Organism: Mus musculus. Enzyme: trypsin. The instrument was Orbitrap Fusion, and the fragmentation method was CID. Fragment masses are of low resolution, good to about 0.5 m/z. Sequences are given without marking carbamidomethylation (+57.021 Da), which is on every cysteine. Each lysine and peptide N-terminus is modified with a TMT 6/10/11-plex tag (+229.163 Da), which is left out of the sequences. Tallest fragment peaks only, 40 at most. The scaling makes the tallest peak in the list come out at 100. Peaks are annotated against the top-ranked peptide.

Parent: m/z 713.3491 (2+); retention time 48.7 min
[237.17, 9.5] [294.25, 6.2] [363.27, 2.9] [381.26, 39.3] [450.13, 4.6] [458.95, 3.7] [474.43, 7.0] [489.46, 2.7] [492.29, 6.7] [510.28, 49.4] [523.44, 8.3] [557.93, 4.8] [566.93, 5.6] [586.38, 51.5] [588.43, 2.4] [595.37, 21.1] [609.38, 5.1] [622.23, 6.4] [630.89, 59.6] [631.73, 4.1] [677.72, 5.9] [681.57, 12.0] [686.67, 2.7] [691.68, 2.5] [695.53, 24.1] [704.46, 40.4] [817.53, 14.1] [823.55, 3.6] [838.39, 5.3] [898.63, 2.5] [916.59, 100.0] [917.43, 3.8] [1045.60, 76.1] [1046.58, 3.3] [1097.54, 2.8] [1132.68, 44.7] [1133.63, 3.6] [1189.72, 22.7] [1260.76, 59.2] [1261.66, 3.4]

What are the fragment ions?
- 237.17: y2
- 294.25: y3
- 381.26: y4
- 510.28: y5
- 609.38: y6
- 838.39: y8
- 1097.54: y10
- 489.46: b2
- 588.43: b3
- 817.53: b5
- 916.59: b6
- 1045.60: b7
- 1132.68: b8
- 1189.72: b9
- 1260.76: b10
- 363.27: y4-18
- 492.29: y5-18
- 898.63: b6-18
- 704.46: parent-18^2
- 917.43: b6+i
- 1046.58: b7+i
- 1133.63: b8+i
- 1261.66: b10+i

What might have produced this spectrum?
VCVQTVESGAM(ox), 0.99

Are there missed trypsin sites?
None were missed.